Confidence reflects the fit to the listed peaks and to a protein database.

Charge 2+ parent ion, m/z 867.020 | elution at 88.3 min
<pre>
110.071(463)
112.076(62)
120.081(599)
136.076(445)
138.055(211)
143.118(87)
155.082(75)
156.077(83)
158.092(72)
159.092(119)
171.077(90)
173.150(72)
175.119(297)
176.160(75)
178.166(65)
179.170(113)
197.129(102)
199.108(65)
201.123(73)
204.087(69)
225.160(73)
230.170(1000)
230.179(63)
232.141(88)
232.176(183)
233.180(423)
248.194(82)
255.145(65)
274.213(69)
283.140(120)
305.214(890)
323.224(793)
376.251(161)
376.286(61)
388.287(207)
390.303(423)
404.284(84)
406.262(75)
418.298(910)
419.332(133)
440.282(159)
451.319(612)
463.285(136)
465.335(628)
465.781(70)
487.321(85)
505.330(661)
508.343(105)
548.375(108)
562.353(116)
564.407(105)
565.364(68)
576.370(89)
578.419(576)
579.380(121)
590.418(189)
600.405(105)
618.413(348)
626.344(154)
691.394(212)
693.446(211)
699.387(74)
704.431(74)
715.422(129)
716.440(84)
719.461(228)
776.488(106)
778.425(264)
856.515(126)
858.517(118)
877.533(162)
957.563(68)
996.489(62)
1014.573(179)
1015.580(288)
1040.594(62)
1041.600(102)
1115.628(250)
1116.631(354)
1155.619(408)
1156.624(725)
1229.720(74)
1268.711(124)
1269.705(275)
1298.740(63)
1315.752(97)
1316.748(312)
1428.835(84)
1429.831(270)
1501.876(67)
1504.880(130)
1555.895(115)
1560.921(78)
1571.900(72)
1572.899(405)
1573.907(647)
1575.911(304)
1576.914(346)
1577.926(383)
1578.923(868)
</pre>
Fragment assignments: no assignments
Ranked matches: no reliable match

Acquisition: The sample was taken from Homo sapiens. The digestion used trypsin. Instrument: Orbitrap Exploris 480, HCD.